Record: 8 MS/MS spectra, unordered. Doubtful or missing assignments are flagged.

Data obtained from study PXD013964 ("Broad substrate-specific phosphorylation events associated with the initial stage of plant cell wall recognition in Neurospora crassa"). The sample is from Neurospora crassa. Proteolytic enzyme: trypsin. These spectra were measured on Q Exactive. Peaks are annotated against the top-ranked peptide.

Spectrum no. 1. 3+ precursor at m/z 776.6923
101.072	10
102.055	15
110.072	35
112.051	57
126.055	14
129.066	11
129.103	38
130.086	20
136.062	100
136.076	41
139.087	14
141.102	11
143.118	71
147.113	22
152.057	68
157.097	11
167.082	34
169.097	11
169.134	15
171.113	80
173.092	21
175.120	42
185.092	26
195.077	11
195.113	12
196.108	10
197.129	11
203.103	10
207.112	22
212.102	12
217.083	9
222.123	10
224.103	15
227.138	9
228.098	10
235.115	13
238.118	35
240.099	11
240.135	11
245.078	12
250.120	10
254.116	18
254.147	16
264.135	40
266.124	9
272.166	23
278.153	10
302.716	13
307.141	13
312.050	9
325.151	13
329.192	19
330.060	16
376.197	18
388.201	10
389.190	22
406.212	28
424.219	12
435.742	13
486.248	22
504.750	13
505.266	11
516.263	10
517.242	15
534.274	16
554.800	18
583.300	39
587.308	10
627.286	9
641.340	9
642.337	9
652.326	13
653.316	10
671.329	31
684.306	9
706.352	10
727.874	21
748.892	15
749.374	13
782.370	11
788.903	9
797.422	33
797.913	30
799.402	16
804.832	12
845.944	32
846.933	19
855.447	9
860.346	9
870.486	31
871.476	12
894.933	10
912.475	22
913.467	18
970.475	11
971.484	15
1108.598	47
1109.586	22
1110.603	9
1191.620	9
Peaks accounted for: b(2) 171.113, a(2) 143.118, y(9) 1108.598, y(1)-H2O 129.103, imm H 110.072, y(14)-H3PO4²⁺ 797.422, y(15)-H3PO4²⁺ 845.944, y(5) 671.329, y(3) 406.212, y(1) 147.113, y(7) 912.475, y(3)-NH3 389.190, y(1)-NH3 130.086, y(9)²⁺ 554.800, b(3)-H2O 254.147, y(4) 534.274, y(13)-H3PO4²⁺ 748.892, y(4)-NH3 517.242, y(6)-NH3 782.370, y(15)²⁺ 894.933, y(2) 278.153, y(3)-H2O 388.201, imm Q 101.072, y(4)-H2O 516.263, y(10)-H3PO4 1191.620
Top candidate: VATTS[Phospho]PPPHAT[Phospho]PVLQHQQMK
Confidence: moderate
Runners-up: VATT[Phospho]SPPPHAT[Phospho]PVLQHQQMK [very weak]; VAT[Phospho]TSPPPHAT[Phospho]PVLQHQQMK [very weak]

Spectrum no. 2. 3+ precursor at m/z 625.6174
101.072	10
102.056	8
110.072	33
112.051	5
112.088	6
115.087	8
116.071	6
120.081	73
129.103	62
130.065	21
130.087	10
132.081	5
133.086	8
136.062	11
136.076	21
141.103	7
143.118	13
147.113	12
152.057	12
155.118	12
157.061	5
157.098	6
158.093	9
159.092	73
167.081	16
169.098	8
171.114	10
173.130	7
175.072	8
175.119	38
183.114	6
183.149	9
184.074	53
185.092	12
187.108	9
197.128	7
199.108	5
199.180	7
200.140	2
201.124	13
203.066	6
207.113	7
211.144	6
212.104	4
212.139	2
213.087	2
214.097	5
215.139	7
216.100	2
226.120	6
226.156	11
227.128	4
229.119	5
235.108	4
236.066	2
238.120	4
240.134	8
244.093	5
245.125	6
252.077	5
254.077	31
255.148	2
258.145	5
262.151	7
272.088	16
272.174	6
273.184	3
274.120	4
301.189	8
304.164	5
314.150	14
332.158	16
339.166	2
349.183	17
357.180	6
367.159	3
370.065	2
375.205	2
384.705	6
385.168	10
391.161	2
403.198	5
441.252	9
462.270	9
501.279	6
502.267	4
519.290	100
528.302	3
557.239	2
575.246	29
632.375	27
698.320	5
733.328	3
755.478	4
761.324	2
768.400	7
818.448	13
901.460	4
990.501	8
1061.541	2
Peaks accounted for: y(5) 519.290, imm W 159.092, imm F 120.081, y(1) 175.119, PSFAGD internal 575.246, y(6) 632.375, y(3) 349.183, b(3)-H3PO4 272.088, y(3)-NH3 332.158, y(7) 818.448, b(4)-H3PO4 385.168, y(1)-NH3 158.093, y(4) 462.270, y(9) 990.501, a(2) 175.072, GLS-H2O internal 240.134, y(2) 262.151, y(2)-NH3 245.125, b(2) 203.066, imm R-NH3 112.088, y(5)-H2O 501.279, PSFA internal 403.198, GLS internal 258.145, AGD internal 244.093, y(5)-NH3 502.267, FAGD internal 391.161, b(3) 370.065, y(10) 1061.541
Top candidate: DSS[Phospho]IPSFAGDWLGLSSR
Confidence: moderate
Runners-up: DSSIPS[Phospho]FAGDWLGLSSR [very weak]

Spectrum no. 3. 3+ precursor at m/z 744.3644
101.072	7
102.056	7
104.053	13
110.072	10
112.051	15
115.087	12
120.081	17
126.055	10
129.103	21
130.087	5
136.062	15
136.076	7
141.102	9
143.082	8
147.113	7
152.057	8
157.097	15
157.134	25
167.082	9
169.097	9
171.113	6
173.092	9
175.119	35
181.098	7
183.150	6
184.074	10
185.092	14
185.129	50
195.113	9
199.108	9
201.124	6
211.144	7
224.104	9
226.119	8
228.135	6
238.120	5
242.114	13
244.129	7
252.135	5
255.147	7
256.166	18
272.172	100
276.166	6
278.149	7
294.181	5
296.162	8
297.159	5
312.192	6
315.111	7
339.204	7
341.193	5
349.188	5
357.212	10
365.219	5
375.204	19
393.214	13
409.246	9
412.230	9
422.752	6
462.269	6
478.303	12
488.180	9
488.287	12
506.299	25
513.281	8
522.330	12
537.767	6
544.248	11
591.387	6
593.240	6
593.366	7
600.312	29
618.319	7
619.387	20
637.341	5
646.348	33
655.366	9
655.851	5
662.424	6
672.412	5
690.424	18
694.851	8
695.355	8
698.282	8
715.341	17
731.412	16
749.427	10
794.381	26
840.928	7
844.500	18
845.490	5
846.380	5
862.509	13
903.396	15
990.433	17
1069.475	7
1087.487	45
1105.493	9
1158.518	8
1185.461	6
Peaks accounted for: y(2) 272.172, b(2) 185.129, y(11)-H3PO4 1087.487, y(1) 175.119, y(6)-H3PO4 600.312, a(2) 157.134, PPPTI internal 506.299, b(3) 256.166, b(9)-H2O 844.500, y(10)-H3PO4 990.433, y(7)-H3PO4 715.341, b(8)-H2O 731.412, y(9)-H3PO4 903.396, PS-CO internal 157.097, PS internal 185.092, PSG internal 242.114, TPPP internal 393.214, imm M 104.053, b(9) 862.509, AA-CO internal 115.087, PPTII internal 522.330, y(11)-H3PO4²⁺ 544.248, b(4) 357.212, b(8) 749.427, PPTI internal 409.246, AP-CO internal 141.102, y(4)-H3PO4 412.230, TP internal 199.108, PS-H2O internal 167.082, AP internal 169.097, PP internal 195.113, PSGMD internal 488.180, AT internal 173.092, PSG-H2O internal 224.104, AAT-H2O internal 226.119, y(6) 698.282, y(12)-H3PO4 1158.518, y(5)-H3PO4 513.281, AA internal 143.082, TPP internal 296.162, TPP-H2O internal 278.149, y(2)-NH3 255.147, AAT internal 244.129, b(4)-H2O 339.204, PPTIIA internal 593.366, TP-H2O internal 181.098, PTI internal 312.192, TP-CO internal 171.113, y(11) 1185.461, y(11)²⁺ 593.240, y(3)-H3PO4 341.193, PTI-H2O internal 294.181, y(8)-H3PO4 846.380
Top candidate: IAATPPPTIIAPSGMDSTAS[Phospho]PR
Confidence: very strong

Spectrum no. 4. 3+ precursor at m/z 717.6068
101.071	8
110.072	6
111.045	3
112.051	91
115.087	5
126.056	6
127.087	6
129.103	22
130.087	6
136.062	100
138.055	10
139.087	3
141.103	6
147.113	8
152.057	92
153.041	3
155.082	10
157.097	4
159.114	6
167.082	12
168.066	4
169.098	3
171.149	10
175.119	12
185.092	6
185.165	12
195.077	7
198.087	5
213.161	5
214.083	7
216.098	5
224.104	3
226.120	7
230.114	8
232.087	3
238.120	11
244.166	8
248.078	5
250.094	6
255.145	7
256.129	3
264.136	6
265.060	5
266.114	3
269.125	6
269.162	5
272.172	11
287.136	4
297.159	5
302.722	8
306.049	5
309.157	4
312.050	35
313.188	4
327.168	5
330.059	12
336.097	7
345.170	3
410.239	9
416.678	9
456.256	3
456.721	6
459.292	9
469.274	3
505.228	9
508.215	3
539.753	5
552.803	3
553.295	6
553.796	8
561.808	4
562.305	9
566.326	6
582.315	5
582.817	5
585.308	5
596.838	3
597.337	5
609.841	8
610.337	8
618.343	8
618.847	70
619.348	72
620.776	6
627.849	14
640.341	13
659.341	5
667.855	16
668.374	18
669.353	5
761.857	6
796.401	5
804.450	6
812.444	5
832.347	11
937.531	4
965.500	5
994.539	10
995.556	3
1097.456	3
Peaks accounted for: y(1) 175.119, b(3)-CH4SO 238.120, b(2) 155.082, imm Q 101.071, y(8)-H3PO4²⁺ 456.721, a(2) 127.087, y(2)-NH3 287.136
Top candidate: GPM[Oxidation]MSAQSAPS[Phospho]PNGS[Phospho]DRER
Confidence: very weak
Runners-up: GPMM[Oxidation]S[Phospho]AQSAPS[Phospho]PNGSDRER [very weak]; GPM[Oxidation]MS[Phospho]AQSAPS[Phospho]PNGSDRER [very weak]; GPM[Oxidation]MS[Phospho]AQSAPSPNGS[Phospho]DRER [very weak]

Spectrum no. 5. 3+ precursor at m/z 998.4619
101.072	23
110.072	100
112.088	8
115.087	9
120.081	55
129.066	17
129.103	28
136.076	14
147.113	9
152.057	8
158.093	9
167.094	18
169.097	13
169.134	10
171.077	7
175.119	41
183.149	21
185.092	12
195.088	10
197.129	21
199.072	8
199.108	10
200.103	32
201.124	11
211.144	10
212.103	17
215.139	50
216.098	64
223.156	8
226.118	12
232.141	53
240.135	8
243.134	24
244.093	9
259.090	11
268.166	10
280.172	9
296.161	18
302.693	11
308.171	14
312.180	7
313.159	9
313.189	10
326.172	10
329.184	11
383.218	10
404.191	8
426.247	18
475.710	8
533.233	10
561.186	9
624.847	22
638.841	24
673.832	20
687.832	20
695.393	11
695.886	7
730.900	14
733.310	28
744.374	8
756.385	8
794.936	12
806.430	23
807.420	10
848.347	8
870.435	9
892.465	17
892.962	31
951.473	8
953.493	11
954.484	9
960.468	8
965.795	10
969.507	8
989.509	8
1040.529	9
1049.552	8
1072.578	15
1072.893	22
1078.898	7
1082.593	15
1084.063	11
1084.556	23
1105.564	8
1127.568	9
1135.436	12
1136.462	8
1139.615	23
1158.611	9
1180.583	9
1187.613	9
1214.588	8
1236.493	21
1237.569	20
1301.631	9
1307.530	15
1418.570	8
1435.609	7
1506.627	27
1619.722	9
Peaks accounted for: imm H 110.072, y(2) 232.141, y(1) 175.119, y(7) 733.310, y(15) 1506.627, b(12)-H3PO4²⁺ 638.841, imm Q 101.072, b(11)-H3PO4 1139.615, y(12) 1236.493, b(11) 1237.569, b(12)²⁺ 687.832, b(4)-H3PO4 426.247, y(13) 1307.530, b(10)-H3PO4 1082.593, LGH internal 308.171, b(14)-H3PO4²⁺ 730.900, b(15)-H3PO4²⁺ 794.936, y(11) 1135.436, ISQ internal 329.184, b(13)-H3PO4²⁺ 695.393, prec-H3PO4³⁺ 965.795, y(5) 533.233, IAQ internal 313.189, y(1)-NH3 158.093, b(10) 1180.583, b(8)-H3PO4 870.435, y(16) 1619.722, b(3)-H3PO4 313.159, y(8) 848.347, y(14)-NH3 1418.570, b(8)-H2O²⁺ 475.710, imm R-NH3 112.088, b(9)-H3PO4 969.507, y(4) 404.191, b(13)²⁺ 744.374, y(14) 1435.609
Top candidate: RSS[Phospho]ISQQTVLGHIAQATGTEDAEEGDGR
Confidence: weak
Runners-up: RS[Phospho]SISQQTVLGHIAQATGTEDAEEGDGR [very weak]; RSSIS[Phospho]QQTVLGHIAQATGTEDAEEGDGR [very weak]; RSSISQQT[Phospho]VLGHIAQATGTEDAEEGDGR [very weak]

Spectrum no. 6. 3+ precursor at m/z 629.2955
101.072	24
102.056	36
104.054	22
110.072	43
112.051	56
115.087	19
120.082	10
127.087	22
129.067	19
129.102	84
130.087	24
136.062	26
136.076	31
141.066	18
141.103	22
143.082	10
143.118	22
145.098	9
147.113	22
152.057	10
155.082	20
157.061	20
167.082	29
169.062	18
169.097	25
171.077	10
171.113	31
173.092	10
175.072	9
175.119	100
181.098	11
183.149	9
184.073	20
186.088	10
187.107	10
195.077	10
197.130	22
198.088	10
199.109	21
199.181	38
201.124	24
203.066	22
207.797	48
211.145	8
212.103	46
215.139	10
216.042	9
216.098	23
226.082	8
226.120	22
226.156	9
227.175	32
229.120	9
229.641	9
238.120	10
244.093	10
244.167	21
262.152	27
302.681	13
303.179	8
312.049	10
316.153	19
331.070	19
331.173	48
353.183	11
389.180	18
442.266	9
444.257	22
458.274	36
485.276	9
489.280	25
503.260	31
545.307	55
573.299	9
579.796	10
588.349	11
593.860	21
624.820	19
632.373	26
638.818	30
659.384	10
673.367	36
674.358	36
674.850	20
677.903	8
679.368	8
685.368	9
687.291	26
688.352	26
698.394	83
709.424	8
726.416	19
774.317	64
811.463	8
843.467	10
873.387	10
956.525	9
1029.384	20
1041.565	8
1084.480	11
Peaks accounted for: y(1) 175.119, y(5) 545.307, y(4) 458.274, y(6) 673.367, imm Y 136.076, y(2) 262.152, imm Q 101.072, b(2) 203.066, b(3) 316.153, y(8) 843.467, y(4)²⁺ 229.641, a(2) 175.072, y(10) 1041.565
Top candidate: SDIYNAT[Phospho]PTGLQSPVSR
Confidence: moderate
Runners-up: SDIY[Phospho]NATPTGLQSPVSR [very weak]; SDIYNATPT[Phospho]GLQSPVSR [very weak]

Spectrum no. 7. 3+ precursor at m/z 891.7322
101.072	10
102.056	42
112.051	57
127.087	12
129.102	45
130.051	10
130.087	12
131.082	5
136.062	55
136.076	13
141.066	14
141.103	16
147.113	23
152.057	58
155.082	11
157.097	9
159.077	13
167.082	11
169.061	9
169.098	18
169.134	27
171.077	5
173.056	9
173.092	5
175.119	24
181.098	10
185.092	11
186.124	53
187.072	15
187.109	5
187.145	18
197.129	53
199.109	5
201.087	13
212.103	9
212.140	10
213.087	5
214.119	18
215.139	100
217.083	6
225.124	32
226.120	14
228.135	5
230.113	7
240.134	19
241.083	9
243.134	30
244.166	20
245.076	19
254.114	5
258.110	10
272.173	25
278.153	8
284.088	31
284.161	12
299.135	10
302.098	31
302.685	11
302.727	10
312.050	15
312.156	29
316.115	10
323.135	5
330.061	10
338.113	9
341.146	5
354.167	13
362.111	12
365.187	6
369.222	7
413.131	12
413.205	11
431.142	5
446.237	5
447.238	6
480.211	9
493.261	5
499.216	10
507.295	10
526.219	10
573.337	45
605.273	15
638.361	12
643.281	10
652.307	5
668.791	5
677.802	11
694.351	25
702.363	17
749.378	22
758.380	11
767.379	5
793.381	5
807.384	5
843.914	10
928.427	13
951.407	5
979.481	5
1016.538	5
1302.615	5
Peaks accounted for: a(2) 215.139, y(5) 573.337, y(1)-H2O 129.102, a(1) 102.056, b(2)-H2O 225.124, EGD internal 302.098, EGD-H2O internal 284.088, b(2) 243.134, PVD internal 312.156, y(1) 147.113, b(3)-H2O 354.167, y(8) 928.427, y(1)-NH3 130.087, y(15)-H3PO4²⁺ 758.380, TPVD internal 413.205, PSN internal 299.135, b(5)-H2O 526.219, y(12)-NH3²⁺ 643.281, EAG internal 258.110, DEA internal 316.115, AGT-H2O internal 212.103, AGT internal 230.113, y(12) 1302.615, EGDE internal 431.142, y(10)-H3PO4 1016.538, y(15)²⁺ 807.384
Top candidate: ELEGDEAGTGTPVDTSSVTSS[Phospho]PSNKK
Confidence: weak
Runners-up: ELEGDEAGTGTPVDTSSVTS[Phospho]SPSNKK [very weak]; ELEGDEAGTGTPVDTSSVT[Phospho]SSPSNKK [very weak]

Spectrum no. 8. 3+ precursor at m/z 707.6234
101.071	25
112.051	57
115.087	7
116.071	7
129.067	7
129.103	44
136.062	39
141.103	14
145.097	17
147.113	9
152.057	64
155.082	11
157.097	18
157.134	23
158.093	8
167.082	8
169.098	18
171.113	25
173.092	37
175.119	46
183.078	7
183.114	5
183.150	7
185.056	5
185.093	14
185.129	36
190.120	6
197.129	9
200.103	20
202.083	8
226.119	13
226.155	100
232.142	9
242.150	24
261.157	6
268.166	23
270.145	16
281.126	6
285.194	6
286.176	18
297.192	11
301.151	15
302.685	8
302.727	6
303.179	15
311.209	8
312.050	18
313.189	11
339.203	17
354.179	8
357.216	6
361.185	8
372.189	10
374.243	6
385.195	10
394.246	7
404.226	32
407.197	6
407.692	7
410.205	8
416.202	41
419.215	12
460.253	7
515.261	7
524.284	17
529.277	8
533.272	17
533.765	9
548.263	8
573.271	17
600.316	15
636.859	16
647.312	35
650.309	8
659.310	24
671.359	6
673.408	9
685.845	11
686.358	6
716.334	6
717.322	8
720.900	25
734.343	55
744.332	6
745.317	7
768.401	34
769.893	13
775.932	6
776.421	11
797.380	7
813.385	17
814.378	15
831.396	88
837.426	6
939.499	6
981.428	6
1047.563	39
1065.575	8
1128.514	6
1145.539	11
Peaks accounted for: y(8) 831.396, y(7) 734.343, y(1) 175.119, y(8)²⁺ 416.202, y(6) 647.312, y(4) 404.226, b(2) 171.113, b(3) 242.150, GAA internal 200.103, y(5) 533.272, y(8)-H2O 813.385, y(8)-NH3 814.378, y(3) 303.179, b(4) 313.189, y(2) 232.142, y(1)-NH3 158.093, b(5)-NH3 410.205, y(7)-NH3 717.322, y(8)-NH3²⁺ 407.692, y(5)-H2O 515.261, b(9)-H3PO4 797.380, a(4) 285.194, y(8)-H2O²⁺ 407.197, y(7)-H2O 716.334
Top candidate: LGAANSDS[Phospho]VDS[Phospho]LPSNETAGR
Confidence: moderate
Runners-up: LGAANS[Phospho]DSVDS[Phospho]LPSNETAGR [very weak]